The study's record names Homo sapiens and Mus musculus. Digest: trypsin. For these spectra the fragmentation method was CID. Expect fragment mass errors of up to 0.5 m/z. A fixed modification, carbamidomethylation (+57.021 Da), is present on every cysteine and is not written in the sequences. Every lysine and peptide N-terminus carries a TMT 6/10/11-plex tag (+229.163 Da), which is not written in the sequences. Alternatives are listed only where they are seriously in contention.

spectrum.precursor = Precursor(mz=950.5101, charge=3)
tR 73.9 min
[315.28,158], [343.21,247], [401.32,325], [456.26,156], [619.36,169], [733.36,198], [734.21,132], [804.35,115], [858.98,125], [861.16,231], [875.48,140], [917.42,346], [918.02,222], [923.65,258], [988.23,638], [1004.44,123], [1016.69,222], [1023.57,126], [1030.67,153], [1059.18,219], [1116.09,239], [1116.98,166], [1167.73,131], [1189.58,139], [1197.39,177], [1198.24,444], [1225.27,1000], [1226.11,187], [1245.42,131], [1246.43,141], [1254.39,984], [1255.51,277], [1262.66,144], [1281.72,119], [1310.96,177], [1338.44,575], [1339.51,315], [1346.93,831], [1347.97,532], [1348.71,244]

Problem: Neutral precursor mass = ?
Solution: First m/z − 1.00728, then × 3: 2848.508 Da.

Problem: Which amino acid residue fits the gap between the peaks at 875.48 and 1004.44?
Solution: A gap of 128.96 fits glutamate (E), residue mass 129.04.

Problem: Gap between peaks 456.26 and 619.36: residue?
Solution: Spacing 163.10 -> tyrosine (Y), residue mass 163.06.

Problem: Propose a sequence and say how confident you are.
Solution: ILYNGPEITKEEEACQDLLR (very high)

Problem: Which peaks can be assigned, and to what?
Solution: 315.28 a1+, 343.21 b1+, 401.32 y3+, 456.26 b2+, 619.36 b3+, 733.36 b4+, 804.35 y6+, 858.98 b11++, 861.16 y12++, 875.48 y7+, 917.42 y13++, 923.65 b12++, 988.23 b13++, 1004.44 y8+, 1023.57 b14++, 1030.67 y15++, 1059.18 y16++, 1116.09 y17++, 1167.73 b16++, 1197.39 y18++, 1225.27 b17++, 1254.39 y19++, 1262.66 y10+, 1281.72 b18++, 1338.44 b19++

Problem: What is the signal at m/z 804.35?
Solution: That's y6+ at m/z 804.35, in other words the last 6 residues (CQDLLR), charge 1+.

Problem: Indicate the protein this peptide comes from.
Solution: HECT domain E3 ubiquitin protein ligase 4 (Hectd4, E9Q2E4, Mus musculus), residues 1215 to 1234.

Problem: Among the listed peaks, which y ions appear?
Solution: y3, y6, y7, y8, y10, y12, y13, y15, y16, y17, y18 and y19.

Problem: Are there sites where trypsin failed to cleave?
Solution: The chain stayed uncut after K10, which makes 1.